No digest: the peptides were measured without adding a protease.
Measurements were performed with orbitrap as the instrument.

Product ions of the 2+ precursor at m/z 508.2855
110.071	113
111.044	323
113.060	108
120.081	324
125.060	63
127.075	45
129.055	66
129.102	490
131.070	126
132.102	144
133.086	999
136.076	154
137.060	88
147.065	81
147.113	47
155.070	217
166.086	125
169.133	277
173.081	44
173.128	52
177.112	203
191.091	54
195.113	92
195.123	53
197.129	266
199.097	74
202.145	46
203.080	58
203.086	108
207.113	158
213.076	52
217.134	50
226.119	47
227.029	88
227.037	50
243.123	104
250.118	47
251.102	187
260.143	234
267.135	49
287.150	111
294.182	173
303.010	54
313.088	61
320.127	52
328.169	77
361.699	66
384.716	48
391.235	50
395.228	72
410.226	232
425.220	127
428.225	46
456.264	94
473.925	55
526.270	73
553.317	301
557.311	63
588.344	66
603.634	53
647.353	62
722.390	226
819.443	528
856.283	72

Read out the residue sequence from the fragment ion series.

The precursor ion at m/z 508.2855 carries charge 2+, so its neutral mass is 1014.556 Da.

y ions: C-terminus first, starting mass water plus a proton (19.018):
y1 166.086: +147.068 = F
y2 267.135: +101.049 = T
y3 395.228: +128.093 = K
y4 526.270: +131.042 = M
y6 722.390: +196.120 = a gap that fits P + V (order open)
y7 819.443: +97.053 = P
Taking the last y ion from MH+ leaves 196.12 = a gap that fits P + V (order open)

From a start of one proton (1.007), the b ions read from the N-terminal end:
b2 197.129: +196.122 = a gap that fits P + V (order open)
b3 294.182: +97.053 = P
b4 391.235: +97.053 = P

b 391.235 plus y 526.270 differs from the neutral mass plus two protons by 99.07 = V

So far the sequence reads <gap 196.122>PPVMKTF, with masses in place of the unread parts.

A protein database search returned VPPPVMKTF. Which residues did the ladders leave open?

196.122: VP, 196.121 by calculation
The peptide's calculated mass is 1014.557 Da.

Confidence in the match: 99%
Labelled peaks: {"y7": 819.443, "F immonium": 120.081, "internal PPVMK": 553.317, "a2": 169.133, "b2": 197.129, "y7 2+": 410.226, "y6": 722.390, "b3": 294.182, "internal PPVM": 425.220, "y1": 166.086, "internal PVMK": 456.264, "internal PVM": 328.169, "y4": 526.270, "y3": 395.228, "y6 2+": 361.699, "internal PVMKT": 557.311, "b4": 391.235, "y2": 267.135}